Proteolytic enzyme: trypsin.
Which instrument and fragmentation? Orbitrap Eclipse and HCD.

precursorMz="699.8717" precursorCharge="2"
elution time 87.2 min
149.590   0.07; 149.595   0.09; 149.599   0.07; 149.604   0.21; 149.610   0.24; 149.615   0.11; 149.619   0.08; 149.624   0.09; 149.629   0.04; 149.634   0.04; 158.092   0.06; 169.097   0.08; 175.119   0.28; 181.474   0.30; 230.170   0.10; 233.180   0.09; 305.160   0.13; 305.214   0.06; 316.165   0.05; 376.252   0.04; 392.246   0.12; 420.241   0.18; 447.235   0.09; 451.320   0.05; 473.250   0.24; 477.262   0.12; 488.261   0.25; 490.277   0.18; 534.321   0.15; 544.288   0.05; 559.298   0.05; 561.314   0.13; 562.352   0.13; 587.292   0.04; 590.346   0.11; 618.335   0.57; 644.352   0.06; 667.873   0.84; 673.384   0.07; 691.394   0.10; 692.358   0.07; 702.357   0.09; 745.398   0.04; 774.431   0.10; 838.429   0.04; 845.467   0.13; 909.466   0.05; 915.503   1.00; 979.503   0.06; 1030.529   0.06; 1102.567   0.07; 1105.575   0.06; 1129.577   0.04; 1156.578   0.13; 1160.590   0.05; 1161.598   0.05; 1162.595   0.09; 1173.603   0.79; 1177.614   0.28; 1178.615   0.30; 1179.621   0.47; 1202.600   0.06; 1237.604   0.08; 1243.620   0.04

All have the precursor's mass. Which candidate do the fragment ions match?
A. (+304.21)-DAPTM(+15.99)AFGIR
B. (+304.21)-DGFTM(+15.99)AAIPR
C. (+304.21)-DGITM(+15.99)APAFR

C, peptide (+304.21)-DGITM(+15.99)APAFR. Number of matched b and y ions: 3 for A, 4 for B and 10 for C.

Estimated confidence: 99%
Annotated peaks:
mz,ion
158.092,y1-17
175.119,y1
305.160,y2-17
305.214,tag ion
316.165,int(PAF)
392.246,a1
420.241,b1
473.250,y4-17
477.262,b2
490.277,y4
544.288,y5-17
561.314,y5
562.352,a3
590.346,b3
644.352,y6-64
667.873,parent-64^2
673.384,b4-18
691.394,b4
745.398,y7-64
774.431,b5-64
838.429,b5
845.467,b6-64
909.466,b6
915.503,y9-64
979.503,y9